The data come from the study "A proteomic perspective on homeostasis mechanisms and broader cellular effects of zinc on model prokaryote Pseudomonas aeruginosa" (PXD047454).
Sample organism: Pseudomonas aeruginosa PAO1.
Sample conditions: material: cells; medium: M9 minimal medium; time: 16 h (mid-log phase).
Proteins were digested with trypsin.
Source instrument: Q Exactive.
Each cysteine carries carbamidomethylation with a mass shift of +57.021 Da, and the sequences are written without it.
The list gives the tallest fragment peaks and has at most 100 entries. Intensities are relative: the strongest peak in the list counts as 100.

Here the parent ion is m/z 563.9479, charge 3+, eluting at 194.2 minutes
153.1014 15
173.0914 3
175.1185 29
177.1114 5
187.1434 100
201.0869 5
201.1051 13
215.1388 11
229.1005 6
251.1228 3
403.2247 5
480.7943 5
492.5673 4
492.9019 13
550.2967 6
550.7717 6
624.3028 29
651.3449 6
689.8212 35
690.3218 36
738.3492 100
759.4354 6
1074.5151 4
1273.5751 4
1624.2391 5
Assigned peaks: 175.1185 y(1), 403.2247 y(3), 550.2967 y(4), 651.3449 y(5), 550.7717 y(9)++, 624.3028 y(10)++, 689.8212 y(11)++, 738.3492 y(12)++, 492.5673 y(12)+++, 215.1388 b(2), 187.1434 a(2), 201.1051 int PM-CO, 229.1005 int PM, 690.3218 y(11)++ iso1
Sequence: TLPMFNEALTFVER, carrying a sodium ion in place of a proton (+21.982 Da) at an undetermined site
Posterior probability: 90%
Protein match: Small ribosomal subunit protein uS2 (rpsB, O82850)
Residues: 46-59
Species: Pseudomonas aeruginosa